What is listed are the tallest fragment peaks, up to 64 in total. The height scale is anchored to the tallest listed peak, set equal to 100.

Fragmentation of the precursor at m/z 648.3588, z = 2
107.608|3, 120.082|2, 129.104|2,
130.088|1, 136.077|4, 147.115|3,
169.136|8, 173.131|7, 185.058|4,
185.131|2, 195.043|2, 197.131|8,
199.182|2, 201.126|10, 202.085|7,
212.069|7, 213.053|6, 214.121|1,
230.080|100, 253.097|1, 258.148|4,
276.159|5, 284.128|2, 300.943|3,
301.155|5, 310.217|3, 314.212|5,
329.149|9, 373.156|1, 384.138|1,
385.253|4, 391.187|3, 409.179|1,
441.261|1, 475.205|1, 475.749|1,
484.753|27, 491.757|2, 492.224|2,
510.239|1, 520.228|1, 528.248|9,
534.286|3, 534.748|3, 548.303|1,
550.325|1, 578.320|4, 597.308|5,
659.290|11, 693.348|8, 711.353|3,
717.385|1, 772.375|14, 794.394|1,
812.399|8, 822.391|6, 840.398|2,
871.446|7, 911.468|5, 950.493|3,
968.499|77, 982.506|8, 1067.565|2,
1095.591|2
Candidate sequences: {"SLIAVTNPDTHK": 0.90}
Monoisotopic mass: 1294.6881 Da
Mass error: +11.5 ppm
Intensity explained: 15%
Cleavages seen: 7 of 11
Measured neutral mass: 1294.703 Da
Cleavage: one end was not made by the enzyme
Annotated peaks: {"y1-H2O": 129.104, "y1-NH3": 130.088, "y1": 147.115, "a2": 173.131, "b2": 201.126, "b3": 314.212, "b4": 385.253, "y9^2": 491.757, "y10^2": 548.303, "y5": 597.308, "y6": 711.353, "y7-H2O": 794.394, "y7": 812.399, "y8": 911.468, "y9": 982.506, "y10": 1095.591}

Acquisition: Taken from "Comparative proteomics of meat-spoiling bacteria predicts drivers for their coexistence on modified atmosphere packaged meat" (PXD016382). Sample details: material: bacterial cells; medium: meat simulation medium; time: exponential growth phase. enzyme=trypsin. Acquisition details: instrument Q Exactive HF-X, fragmentation HCD.